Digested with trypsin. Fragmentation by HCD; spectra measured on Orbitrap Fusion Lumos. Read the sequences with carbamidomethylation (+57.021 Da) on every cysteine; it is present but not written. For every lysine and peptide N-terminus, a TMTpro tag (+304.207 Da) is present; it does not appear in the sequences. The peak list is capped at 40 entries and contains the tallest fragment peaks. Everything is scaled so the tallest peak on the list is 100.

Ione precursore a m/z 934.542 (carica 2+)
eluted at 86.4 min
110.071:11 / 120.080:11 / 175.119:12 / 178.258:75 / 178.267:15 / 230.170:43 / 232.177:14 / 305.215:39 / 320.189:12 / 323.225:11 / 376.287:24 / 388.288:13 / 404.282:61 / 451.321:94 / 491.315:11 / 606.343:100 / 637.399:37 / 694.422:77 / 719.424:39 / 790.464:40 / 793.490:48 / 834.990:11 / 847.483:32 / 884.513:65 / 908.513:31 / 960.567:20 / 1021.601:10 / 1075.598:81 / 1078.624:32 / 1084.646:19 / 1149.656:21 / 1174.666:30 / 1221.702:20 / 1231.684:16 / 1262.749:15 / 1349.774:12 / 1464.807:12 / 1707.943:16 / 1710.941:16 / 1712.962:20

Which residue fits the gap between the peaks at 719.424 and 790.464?
The spacing of 71.040 matches alanine (A), whose residue mass is 71.037.

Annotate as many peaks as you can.
451.321: y1, 637.399: y2, 694.422: y3, 793.490: y4, 908.513: y5, 1021.601: y6, 1078.624: y7, 1149.656: y8, 1262.749: y9, 1464.807: y11, 404.282: b1, 491.315: b2, 606.343: b3, 719.424: b4, 790.464: b5, 847.483: b6, 960.567: b7, 1075.598: b8, 1174.666: b9, 1231.684: b10, 376.287: a1, 305.215: intact tag

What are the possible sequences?
  VSDLAGLDVGWK: firm

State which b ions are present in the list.
b1, b2, b3, b4, b5, b6, b7, b8, b9 and b10.

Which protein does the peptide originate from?
Peroxisomal bifunctional enzyme (Ehhadh, Q9DBM2), residues 516 to 527.

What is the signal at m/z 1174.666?
The identity of the m/z 1174.666 peak is b9: the first 9 residues (VSDLAGLDV), charge 1+.

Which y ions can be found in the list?
y1, y2, y3, y4, y5, y6, y7, y8, y9 and y11.